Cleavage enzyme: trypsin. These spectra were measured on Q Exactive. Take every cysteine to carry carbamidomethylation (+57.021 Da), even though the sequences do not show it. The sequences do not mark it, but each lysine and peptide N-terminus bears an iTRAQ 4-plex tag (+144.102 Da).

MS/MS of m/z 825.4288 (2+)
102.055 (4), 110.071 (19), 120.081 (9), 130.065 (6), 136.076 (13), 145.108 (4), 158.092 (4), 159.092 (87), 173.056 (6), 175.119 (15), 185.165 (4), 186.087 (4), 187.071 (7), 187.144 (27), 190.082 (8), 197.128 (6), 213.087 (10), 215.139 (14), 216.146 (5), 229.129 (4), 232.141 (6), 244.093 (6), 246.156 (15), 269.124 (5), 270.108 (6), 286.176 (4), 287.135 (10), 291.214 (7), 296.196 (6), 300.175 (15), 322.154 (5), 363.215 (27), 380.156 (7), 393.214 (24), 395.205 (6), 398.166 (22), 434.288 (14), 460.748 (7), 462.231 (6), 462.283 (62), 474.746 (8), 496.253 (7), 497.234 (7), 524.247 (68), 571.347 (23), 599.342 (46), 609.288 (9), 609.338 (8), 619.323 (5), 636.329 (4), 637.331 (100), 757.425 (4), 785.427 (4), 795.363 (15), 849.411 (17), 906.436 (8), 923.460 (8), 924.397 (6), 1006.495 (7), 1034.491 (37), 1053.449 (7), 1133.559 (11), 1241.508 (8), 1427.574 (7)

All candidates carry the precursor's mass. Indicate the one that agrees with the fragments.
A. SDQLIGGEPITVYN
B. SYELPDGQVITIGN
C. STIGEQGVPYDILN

B - SYELPDGQVITIGN. The number of matched b and y ions is 1 for A, 9 for B and 2 for C.

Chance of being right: 99%
Fragment matches: 637.331 b4+; 524.247 b3+; 599.342 y6-NH3+; 1034.491 b8+; 398.166 internal PDGQ; 849.411 b6+; 136.076 immonium Y; 1133.559 b9+; 906.436 b7+; 609.338 a4+; 190.082 y2+; 496.253 a3+; 497.234 internal PDGQV; 1006.495 a8+; 232.141 b1+; 395.205 b2+; 270.108 internal PDG; 173.056 y2-NH3+; 619.323 b4-H2O+; 145.108 cleaved tag; 102.055 immonium E